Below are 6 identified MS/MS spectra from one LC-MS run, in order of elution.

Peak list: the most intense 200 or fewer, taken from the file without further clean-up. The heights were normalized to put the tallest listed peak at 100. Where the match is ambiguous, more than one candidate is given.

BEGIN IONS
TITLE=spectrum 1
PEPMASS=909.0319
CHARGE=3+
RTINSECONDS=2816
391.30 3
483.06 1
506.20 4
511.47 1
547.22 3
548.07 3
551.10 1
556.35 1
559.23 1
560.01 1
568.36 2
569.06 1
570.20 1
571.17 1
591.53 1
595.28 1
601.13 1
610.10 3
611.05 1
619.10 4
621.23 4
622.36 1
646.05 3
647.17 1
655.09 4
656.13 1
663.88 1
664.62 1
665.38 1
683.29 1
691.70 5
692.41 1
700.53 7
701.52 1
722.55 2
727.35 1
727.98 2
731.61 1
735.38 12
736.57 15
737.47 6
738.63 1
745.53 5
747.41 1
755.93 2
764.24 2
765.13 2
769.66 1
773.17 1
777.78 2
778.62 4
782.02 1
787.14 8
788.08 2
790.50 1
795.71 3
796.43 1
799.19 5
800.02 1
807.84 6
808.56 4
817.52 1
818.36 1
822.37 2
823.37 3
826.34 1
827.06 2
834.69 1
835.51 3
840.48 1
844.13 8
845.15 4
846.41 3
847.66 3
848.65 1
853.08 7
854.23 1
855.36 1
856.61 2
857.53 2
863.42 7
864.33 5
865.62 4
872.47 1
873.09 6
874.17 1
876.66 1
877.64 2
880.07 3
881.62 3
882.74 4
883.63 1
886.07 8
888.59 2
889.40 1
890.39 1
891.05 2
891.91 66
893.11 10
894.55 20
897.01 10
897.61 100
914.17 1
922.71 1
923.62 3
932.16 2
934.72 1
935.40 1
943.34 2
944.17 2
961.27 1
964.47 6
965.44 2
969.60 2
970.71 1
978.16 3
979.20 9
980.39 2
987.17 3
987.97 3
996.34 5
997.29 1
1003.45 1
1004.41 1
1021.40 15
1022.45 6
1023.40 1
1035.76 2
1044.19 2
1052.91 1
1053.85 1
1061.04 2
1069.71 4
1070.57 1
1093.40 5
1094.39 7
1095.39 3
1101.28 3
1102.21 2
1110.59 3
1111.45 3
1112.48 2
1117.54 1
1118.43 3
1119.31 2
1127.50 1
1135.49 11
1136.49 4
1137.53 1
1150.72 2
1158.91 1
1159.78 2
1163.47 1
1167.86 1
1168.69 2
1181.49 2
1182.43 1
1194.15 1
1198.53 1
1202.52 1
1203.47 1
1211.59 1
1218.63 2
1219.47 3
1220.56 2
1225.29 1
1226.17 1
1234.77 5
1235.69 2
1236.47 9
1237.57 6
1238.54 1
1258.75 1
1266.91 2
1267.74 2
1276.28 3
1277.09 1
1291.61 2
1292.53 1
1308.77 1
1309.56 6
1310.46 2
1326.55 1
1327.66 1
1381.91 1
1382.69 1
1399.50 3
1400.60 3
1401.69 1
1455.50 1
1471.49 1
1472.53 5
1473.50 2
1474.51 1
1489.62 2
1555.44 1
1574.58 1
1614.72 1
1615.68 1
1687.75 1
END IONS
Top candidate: QESQDHDGVDSQYTNGTQNDDSER
Est. probability: 99%
Calculated mass: 2724.0768 Da
Error: -1.1 ppm
Intensity explained: 41%
Order taken from the database: Q1-E2, S3-D5, H6-G8, S11-Q12, S22-E23
Peak identities: 391.30: y3, 506.20: y4, 621.23: y5, 622.36: y5 13C, 700.53: y12^2+, 735.38: y6, 736.57: b13-H2O^2+, 745.53: b13^2+, 787.14: b14-H2O^2+, 807.84: y14^2+, 844.13: b15-H2O^2+, 846.41: y7-NH3, 853.08: b15^2+, 863.42: y7, 864.33: y7 13C, 865.62: y15^2+, 881.62: b16^2+, 897.61: b8, 964.47: y8, 965.44: y8 13C, 1021.40: y9, 1022.45: y9 13C, 1069.71: y19^2+, 1110.59: b20^2+, 1111.45: b10, 1112.48: b10 13C, 1135.49: y10, 1136.49: y10 13C, 1181.49: b11-NH3, 1182.43: b11-NH3 13C, 1234.77: y22^2+, 1236.47: y11, 1237.57: y11 13C, 1276.28: b23^2+, 1399.50: y12, 1400.60: y12 13C

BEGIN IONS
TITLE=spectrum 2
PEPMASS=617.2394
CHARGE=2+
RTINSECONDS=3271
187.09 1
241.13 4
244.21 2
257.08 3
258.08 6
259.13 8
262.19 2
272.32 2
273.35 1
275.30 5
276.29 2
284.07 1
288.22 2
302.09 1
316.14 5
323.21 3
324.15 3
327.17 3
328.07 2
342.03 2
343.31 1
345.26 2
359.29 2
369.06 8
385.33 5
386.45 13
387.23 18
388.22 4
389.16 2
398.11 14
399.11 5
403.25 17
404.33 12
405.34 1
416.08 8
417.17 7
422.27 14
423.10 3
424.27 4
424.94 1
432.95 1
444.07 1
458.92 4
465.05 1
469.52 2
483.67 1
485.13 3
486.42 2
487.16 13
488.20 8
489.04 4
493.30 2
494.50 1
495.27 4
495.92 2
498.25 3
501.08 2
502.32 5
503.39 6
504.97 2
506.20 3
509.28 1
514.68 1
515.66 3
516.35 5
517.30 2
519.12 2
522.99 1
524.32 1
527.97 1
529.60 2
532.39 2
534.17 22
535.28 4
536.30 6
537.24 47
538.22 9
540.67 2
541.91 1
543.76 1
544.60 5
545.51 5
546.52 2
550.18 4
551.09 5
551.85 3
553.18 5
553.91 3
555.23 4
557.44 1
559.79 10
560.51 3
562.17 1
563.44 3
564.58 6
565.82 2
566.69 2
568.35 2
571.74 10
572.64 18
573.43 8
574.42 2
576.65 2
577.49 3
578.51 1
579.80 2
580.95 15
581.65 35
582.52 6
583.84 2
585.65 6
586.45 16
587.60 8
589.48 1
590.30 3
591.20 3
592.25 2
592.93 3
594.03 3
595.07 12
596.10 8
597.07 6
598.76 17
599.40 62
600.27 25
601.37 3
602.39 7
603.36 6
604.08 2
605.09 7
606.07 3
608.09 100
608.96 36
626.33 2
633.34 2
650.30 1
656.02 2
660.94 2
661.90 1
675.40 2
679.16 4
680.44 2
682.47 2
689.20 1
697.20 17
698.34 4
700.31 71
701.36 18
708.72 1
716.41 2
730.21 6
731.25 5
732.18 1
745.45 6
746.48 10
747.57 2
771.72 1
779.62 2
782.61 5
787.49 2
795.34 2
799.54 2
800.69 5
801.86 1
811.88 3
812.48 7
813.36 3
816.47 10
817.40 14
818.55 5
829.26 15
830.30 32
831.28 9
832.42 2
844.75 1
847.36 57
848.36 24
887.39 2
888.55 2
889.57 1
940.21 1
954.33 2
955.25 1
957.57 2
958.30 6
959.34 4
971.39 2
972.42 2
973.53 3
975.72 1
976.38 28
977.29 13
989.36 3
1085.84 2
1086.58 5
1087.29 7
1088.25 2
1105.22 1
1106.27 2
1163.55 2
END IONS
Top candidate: AGEEFYDC[Carbamidomethyl]DK
Est. probability: 99%
Calculated mass: 1232.4656 Da
Error: -1.1 ppm
Intensity explained: 41%
Order taken from the database: G2-E3, D9-K10
Peak identities: 258.08: b3, 262.19: y2, 387.23: b4, 388.22: b4 13C, 422.27: y3, 423.10: y3 13C, 534.17: b5, 535.28: b5 13C, 537.24: y4, 538.22: y4 13C, 581.65: y9^2+, 608.09: prec-H2O^2+, 697.20: b6, 698.34: b6 13C, 700.31: y5, 701.36: y5 13C, 829.26: y6-H2O, 830.30: y6-NH3, 831.28: y6-NH3 13C, 847.36: y6, 848.36: y6 13C, 954.33: b8-H2O, 955.25: b8-H2O 13C, 976.38: y7, 977.29: y7 13C

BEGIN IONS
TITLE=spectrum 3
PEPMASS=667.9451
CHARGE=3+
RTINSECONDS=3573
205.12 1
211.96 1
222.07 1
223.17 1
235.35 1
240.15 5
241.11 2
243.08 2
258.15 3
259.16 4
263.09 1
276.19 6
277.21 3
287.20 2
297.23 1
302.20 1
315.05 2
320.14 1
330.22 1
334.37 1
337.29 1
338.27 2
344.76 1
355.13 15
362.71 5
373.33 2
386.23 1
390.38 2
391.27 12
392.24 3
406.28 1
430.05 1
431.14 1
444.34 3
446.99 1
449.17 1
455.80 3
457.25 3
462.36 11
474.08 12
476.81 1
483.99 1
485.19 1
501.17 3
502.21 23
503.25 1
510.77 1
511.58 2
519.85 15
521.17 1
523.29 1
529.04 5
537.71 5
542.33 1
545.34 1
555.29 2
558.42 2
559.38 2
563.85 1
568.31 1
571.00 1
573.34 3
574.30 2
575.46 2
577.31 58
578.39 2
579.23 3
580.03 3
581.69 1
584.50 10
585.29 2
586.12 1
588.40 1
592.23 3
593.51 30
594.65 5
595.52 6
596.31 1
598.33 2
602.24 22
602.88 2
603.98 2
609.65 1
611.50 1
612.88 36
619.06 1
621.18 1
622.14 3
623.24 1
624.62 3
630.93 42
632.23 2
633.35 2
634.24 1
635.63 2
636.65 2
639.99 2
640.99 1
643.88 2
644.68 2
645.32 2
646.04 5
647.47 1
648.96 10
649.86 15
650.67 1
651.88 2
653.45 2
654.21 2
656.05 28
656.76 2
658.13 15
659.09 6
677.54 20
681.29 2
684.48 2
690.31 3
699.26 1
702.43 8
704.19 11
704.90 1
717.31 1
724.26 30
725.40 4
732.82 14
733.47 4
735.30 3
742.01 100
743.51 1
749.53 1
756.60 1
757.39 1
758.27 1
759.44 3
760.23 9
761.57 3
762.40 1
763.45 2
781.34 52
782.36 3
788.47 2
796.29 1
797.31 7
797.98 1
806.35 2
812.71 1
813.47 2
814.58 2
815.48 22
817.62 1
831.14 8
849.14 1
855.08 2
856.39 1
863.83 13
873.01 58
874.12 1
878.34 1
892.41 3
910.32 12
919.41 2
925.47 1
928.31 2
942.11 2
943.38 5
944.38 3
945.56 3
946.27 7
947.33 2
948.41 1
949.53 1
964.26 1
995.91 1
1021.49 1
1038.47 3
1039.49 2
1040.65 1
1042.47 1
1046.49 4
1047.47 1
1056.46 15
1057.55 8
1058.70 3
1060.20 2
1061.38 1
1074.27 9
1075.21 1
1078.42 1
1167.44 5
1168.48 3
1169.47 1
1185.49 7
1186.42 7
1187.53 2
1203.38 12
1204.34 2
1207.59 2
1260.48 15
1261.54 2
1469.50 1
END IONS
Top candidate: EQDFEEADKEGFDADEK
Est. probability: 99%
Calculated mass: 2000.8123 Da
Error: +0.6 ppm
Intensity explained: 57%
Order taken from the database: E1-Q2, A7-D8, F12-D13, A14-D15, E16-K17
Peak identities: 240.15: b2-H2O, 259.16: y2-NH3, 276.19: y2, 355.13: b3-H2O, 391.27: y3 or y7^2+, 455.80: y8^2+, 462.36: y4, 502.21: b4-H2O, 503.25: b4-H2O 13C, 519.85: y9^2+, 577.31: y5 or y10^2+, 602.24: b10-H2O^2+, 612.88: y11^2+, 630.93: b11-H2O^2+, 632.23: b5-NH3, 677.54: y12^2+, 704.19: b12-H2O^2+, 724.26: y6, 725.40: y6 13C, 732.82: y13-H2O^2+, 742.01: y13^2+, 760.23: b6-H2O, 781.34: y7, 782.36: y7 13C, 815.48: y14^2+, 863.83: b15^2+ or y15-H2O^2+, 873.01: y15^2+, 910.32: y8, 1038.47: y9, 1039.49: y9 13C, 1203.38: b10-H2O, 1204.34: b10-H2O 13C, 1260.48: b11-H2O, 1261.54: b11-H2O 13C

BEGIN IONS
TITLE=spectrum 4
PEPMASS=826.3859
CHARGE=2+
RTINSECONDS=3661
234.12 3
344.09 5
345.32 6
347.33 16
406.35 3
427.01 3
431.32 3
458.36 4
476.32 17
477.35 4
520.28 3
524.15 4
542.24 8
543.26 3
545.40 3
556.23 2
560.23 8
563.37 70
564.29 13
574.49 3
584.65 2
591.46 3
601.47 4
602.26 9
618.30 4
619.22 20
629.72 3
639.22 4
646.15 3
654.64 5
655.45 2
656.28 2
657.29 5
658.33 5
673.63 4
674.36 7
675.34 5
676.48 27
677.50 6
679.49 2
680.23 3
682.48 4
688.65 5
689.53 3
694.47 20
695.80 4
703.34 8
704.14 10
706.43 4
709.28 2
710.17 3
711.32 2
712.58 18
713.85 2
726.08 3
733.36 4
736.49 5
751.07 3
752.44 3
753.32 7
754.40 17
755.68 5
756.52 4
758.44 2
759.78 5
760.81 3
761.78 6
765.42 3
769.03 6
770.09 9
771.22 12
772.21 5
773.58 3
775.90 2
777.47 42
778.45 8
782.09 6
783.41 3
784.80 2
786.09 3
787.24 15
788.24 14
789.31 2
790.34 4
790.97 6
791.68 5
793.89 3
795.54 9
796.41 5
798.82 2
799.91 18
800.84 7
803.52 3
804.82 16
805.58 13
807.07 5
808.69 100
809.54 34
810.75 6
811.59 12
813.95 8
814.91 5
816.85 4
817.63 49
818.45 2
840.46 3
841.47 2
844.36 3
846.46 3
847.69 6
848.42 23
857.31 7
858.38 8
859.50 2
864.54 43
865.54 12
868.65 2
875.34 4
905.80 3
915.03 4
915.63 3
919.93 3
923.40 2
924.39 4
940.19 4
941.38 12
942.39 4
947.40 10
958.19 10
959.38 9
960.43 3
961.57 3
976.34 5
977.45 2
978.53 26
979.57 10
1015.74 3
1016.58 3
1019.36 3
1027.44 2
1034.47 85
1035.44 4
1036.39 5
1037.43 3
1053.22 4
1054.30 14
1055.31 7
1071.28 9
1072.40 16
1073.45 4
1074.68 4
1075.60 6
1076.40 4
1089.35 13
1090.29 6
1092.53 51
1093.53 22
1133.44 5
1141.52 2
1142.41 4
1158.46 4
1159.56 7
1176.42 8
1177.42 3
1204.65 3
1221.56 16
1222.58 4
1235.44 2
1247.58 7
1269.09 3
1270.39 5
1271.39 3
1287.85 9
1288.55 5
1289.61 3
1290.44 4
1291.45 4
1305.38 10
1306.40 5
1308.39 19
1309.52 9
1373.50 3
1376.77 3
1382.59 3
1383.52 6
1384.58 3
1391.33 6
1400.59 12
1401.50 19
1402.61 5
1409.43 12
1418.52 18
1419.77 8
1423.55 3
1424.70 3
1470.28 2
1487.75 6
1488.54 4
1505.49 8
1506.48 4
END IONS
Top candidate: LDDSENNSTLSEISK
Est. probability: 99%
Calculated mass: 1650.7584 Da
Error: -0.7 ppm
Intensity explained: 40%
Order taken from the database: S14-K15
Peak identities: 234.12: y2, 344.09: b3, 347.33: y3, 431.32: b4, 476.32: y4, 477.35: y4 13C, 542.24: b5-H2O, 543.26: b5-H2O 13C, 560.23: b5, 563.37: y5, 564.29: y5 13C, 656.28: b6-H2O, 657.29: b6-NH3, 674.36: b6, 676.48: y6, 677.50: y6 13C, 712.58: y13^2+, 770.09: y14^2+, 771.22: b7-NH3, 772.21: b7-NH3 13C, 777.47: y7, 778.45: y7 13C, 817.63: prec-H2O^2+, 858.38: b8-NH3, 859.50: b8-NH3 13C, 864.54: y8, 865.54: y8 13C, 875.34: b8, 976.34: b9, 977.45: b9 13C, 978.53: y9, 979.57: y9 13C, 1072.40: b10-NH3, 1073.45: b10-NH3 13C, 1089.35: b10, 1090.29: b10 13C, 1092.53: y10, 1093.53: y10 13C, 1159.56: b11-NH3, 1176.42: b11, 1177.42: b11 13C, 1221.56: y11, 1222.58: y11 13C, 1288.55: b12-NH3, 1289.61: b12-NH3 13C, 1305.38: b12, 1306.40: b12 13C, 1400.59: b13-H2O, 1401.50: b13-NH3, 1402.61: b13-NH3 13C, 1418.52: b13

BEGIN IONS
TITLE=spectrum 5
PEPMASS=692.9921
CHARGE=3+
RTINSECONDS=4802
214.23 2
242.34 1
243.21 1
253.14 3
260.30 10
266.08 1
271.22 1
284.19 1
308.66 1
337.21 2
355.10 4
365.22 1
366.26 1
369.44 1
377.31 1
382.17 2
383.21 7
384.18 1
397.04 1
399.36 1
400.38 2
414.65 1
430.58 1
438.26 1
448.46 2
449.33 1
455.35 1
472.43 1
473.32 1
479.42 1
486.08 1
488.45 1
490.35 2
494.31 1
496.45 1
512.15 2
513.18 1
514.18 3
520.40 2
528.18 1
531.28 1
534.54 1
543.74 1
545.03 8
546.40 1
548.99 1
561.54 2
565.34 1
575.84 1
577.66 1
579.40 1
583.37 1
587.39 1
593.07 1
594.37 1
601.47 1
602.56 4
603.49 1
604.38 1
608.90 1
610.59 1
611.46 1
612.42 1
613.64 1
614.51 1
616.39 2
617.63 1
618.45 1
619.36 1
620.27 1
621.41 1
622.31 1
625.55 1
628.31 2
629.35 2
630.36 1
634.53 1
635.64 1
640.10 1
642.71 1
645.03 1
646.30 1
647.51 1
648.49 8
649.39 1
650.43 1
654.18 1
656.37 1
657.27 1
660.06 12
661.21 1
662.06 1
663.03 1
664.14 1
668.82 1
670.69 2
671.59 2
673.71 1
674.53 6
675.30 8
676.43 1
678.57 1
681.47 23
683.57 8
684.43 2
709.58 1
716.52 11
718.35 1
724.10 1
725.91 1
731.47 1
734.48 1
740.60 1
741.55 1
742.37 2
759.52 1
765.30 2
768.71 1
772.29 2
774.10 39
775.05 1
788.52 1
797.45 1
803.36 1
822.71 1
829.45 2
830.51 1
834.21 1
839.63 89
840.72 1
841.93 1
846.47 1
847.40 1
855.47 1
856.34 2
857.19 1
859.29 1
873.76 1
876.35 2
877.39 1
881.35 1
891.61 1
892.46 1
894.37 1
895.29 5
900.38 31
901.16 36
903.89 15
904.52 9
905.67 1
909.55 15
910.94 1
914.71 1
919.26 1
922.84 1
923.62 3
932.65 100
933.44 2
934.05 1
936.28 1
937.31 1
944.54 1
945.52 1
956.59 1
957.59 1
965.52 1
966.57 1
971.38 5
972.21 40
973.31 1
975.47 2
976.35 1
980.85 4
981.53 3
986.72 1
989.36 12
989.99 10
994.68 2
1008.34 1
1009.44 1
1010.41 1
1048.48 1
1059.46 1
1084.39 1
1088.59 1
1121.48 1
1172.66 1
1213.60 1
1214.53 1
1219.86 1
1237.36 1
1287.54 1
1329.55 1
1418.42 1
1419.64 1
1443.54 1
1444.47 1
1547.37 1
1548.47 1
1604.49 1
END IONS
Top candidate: VNGEMDIDDIEDDKLDLK
Est. probability: 99%
Calculated mass: 2075.9569 Da
Error: -1.2 ppm
Intensity explained: 54%
Order taken from the database: V1-N2, E11-D16, L17-K18
Peak identities: 253.14: b3-H2O, 260.30: y2, 383.21: b4-NH3, 384.18: b4-NH3 13C, 514.18: b5-NH3, 545.03: y9^2+, 602.56: y10^2+, 629.35: b6-NH3, 630.36: b6-NH3 13C, 660.06: y11^2+, 716.52: y12^2+, 774.10: y13^2+, 839.63: y14^2+, 900.38: b16-H2O^2+, 903.89: y15^2+, 909.55: b16^2+, 923.62: y16-H2O^2+, 932.65: y16^2+, 971.38: b9-H2O, 975.47: y8, 976.35: y8 13C, 989.36: b9 or y17^2+

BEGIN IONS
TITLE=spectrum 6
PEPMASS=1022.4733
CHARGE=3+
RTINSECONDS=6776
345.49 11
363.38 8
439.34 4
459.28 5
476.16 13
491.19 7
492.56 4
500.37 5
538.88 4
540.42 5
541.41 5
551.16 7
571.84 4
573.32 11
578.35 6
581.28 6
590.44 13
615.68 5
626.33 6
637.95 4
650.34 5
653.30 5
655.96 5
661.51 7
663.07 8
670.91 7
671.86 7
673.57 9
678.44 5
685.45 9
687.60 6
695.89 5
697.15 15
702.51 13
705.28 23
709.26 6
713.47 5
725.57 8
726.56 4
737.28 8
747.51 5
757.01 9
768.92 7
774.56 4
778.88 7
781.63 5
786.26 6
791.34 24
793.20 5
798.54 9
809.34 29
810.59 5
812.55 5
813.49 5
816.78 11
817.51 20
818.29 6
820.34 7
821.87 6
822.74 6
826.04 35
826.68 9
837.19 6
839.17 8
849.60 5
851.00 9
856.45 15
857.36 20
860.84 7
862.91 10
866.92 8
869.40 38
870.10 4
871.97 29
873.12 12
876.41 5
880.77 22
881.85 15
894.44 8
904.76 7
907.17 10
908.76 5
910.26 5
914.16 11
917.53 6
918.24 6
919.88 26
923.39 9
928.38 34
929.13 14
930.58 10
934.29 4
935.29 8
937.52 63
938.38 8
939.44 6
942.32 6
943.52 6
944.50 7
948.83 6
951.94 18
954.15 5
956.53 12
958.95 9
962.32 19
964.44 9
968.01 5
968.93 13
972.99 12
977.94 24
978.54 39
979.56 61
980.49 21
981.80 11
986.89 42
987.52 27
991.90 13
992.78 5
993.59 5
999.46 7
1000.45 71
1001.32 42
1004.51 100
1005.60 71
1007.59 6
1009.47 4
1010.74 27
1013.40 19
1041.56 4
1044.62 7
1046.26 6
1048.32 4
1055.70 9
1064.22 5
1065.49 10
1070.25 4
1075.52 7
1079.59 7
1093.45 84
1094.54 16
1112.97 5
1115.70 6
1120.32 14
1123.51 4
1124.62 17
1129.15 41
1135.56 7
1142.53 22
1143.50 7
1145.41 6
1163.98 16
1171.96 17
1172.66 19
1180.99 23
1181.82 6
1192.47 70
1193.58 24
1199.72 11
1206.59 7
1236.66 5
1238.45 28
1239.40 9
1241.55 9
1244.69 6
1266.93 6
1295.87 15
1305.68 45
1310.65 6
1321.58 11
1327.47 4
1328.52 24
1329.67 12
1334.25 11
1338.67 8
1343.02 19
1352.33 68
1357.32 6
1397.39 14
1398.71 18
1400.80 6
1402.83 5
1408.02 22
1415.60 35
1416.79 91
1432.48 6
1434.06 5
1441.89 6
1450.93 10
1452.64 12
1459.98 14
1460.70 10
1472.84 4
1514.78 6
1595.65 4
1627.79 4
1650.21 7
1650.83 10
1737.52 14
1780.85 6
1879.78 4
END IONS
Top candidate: ENSHDLIFADGESPTFIVDC[Carbamidomethyl]LDNLESK
Est. probability: 99%
Calculated mass: 3064.3972 Da
Error: +0.3 ppm
Intensity explained: 42%
Order taken from the database: N2-I7, A9-D10, G11-E12, S26-K27
Peak identities: 476.16: y4, 573.32: y5-NH3, 590.44: y5, 705.28: y6, 757.01: b14^2+, 791.34: b7-H2O, 798.54: b15-H2O^2+, 809.34: b7, 826.04: y14^2+, 869.40: y15^2+, 871.97: b16-H2O^2+, 880.77: b16^2+, 937.52: b17^2+, 956.53: b8, 962.32: y17^2+, 977.94: b18-H2O^2+, 978.54: y8, 979.56: y26^3+, 986.89: b18^2+, 1009.47: b9-H2O, 1055.70: y19^2+, 1093.45: y9, 1094.54: y9 13C, 1124.62: b20^2+, 1129.15: y20^2+, 1142.53: b10, 1143.50: b10 13C, 1180.99: b21^2+, 1192.47: y10, 1193.58: y10 13C, 1238.45: b22^2+, 1295.87: b23^2+, 1305.68: y11, 1328.52: b12, 1329.67: b12 13C, 1352.33: b24^2+, 1415.60: b13, 1416.79: b25^2+, 1452.64: y12, 1595.65: b15-H2O, 1650.83: y14

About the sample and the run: Source species: Saccharomyces cerevisiae. Experimental condition: material: daughter cells; treatment: alpha-factor synchronization; time: one cell cycle after G1 release; fraction: fraction 1. Enzyme used for proteolysis: trypsin. The mass spectrometer was LTQ Orbitrap. Fragments were measured at unit resolution, so match them within 0.5 m/z.